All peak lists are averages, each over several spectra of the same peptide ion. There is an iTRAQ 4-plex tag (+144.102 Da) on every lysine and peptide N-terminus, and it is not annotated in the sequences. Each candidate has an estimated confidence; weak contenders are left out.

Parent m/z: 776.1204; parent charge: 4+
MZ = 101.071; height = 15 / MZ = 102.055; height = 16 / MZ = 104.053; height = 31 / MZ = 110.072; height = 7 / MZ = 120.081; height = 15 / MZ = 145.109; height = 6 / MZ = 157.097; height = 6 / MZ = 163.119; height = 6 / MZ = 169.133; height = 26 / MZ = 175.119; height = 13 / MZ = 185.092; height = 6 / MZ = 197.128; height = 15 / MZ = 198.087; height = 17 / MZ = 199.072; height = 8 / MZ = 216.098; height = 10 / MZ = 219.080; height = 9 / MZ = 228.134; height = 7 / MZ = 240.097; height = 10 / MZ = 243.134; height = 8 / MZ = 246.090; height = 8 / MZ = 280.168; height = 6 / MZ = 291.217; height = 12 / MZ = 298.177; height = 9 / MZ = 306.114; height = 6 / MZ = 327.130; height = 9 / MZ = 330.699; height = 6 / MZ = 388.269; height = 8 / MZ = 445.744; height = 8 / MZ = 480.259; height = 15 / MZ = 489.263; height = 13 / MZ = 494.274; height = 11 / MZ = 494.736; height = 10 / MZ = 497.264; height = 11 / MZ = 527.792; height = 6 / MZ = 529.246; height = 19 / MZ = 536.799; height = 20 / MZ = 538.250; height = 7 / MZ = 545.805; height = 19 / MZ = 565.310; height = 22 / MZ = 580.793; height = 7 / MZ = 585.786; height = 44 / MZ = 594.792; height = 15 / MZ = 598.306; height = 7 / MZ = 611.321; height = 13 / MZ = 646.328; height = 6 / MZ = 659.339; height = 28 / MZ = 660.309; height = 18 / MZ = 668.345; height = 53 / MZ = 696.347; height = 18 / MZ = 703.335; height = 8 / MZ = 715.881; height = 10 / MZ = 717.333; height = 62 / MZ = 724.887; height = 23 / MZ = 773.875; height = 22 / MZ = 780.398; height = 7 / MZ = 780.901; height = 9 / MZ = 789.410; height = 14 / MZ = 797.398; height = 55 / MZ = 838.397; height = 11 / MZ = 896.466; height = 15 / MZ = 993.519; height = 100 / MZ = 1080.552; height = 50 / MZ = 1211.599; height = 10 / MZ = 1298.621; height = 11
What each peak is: y1 175.119; y4 494.274; y5 565.310; y6 696.347; y7 797.398; y8 896.466; y9 993.519; y9++ 497.264; y10 1080.552; y11 1211.599; y12 1298.621; b6++ 494.736; b7++ 538.250; b8++ 594.792; b9++ 660.309; b10++ 717.333; b11++ 773.875; b12++ 838.397; b4-H3PO4++ 330.699; b6-H3PO4++ 445.744; b7-H3PO4++ 489.263; b7-H2O++ 529.246; b8-H3PO4++ 545.805; b8-H2O++ 585.786; b9-H3PO4++ 611.321; b10-H3PO4++ 668.345; b11-H3PO4++ 724.887; b12-H3PO4++ 789.410; SP-CO internal 157.097; PV-CO internal 169.133; SP internal 185.092; PV internal 197.128; QS-H2O internal 198.087; QS internal 216.098; SM internal 219.080; NL internal 228.134; LE internal 243.134; MN internal 246.090; PVT-H2O internal 280.168; PVT internal 298.177; SMS internal 306.114; Imm-Q 101.071; Imm-E 102.055; Imm-M 104.053; Imm-F 120.081; whole tag 145.109
Proposed peptide: S[Phospho]KSSTESLMNLEQSMSPVTMATFAR
Posterior probability: 35%
Other possibilities: SKS[Phospho]STESLMNLEQSMSPVTMATFAR - 30%; SKSS[Phospho]TESLMNLEQSMSPVTMATFAR - 30%
These differ only in where the modification sits.
From protein: Filamin A-interacting protein 1-like (Filip1l, Q6P6L0)
Position in protein: 957-981
Organism: Mus musculus

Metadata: In terms of species, the sample is from Mus musculus. Fragmentation was done with HCD.